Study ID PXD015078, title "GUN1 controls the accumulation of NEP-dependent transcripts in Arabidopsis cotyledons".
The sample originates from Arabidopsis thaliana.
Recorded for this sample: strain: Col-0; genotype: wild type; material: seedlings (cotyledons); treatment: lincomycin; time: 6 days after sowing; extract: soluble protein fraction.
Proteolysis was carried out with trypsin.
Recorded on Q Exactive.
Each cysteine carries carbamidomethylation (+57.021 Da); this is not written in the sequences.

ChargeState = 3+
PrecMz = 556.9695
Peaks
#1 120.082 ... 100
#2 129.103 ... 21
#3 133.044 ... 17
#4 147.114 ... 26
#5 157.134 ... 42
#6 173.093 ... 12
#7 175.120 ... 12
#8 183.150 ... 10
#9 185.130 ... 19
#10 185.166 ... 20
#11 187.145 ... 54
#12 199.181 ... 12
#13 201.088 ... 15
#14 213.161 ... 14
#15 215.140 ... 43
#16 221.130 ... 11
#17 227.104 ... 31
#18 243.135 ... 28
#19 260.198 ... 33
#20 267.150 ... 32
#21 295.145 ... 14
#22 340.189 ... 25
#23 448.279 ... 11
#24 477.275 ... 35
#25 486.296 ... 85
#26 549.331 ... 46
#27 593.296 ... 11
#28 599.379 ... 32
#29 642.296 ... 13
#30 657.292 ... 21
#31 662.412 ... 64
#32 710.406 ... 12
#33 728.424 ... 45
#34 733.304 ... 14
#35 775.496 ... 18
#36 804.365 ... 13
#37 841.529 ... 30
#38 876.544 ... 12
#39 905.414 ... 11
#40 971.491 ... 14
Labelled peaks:
y1 +R 175.120
y7 971.491
b2 +TL 215.140
a2 187.145
imm F 120.082
Proposed peptide: TLLLEQFDFLHHR [90%]
Formula: C78H117N21O20
Calculated mass: 1667.8784 Da
Matched intensity: 21%
Bonds covered: 3 of 12
Precursor neutral mass: 1667.887 Da
Stretches of unproven order: T1-L2, L3-Q6, F7-H12